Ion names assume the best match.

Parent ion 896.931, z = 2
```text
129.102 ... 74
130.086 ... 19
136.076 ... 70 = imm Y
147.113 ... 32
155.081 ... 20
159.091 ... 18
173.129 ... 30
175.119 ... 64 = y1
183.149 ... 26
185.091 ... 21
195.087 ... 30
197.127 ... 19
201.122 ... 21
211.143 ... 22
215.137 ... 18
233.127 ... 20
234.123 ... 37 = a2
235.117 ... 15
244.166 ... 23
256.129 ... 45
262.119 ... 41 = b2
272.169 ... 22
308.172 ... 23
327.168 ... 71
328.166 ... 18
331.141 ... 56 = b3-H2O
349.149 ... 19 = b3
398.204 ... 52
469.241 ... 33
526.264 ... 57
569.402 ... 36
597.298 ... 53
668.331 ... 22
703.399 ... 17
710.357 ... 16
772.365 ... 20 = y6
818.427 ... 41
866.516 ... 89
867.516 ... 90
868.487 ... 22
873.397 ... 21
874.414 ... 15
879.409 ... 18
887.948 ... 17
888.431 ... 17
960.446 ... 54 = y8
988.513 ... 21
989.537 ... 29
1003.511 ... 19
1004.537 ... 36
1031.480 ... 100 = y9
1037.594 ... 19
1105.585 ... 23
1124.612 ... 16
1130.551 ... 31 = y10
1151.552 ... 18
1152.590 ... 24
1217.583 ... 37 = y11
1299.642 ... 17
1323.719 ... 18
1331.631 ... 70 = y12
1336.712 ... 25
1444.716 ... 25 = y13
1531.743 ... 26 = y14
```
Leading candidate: NFSINSVASTYSEFAR, probability 0.99
PTMs: none
Explained intensity: 31%
Cleavages seen: 9 of 15
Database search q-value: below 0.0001
Source protein: Isoform 2 of Protein regulator of cytokinesis 1 (PRC1, O43663-2)
Residues: 539-554
Order not fixed by the main ion series: N1-F2, S9-T10, Y11-A15

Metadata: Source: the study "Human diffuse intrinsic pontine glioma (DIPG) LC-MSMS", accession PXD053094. The sample was prepared from Homo sapiens. Conditions of this sample: material: anti-Flag immunoprecipitate from whole-cell lysate; extract: Flag affinity pull-down, SDS-PAGE gel bands. Protease: trypsin. The instrument in this experiment was Q Exactive HF; ions were fragmented by HCD.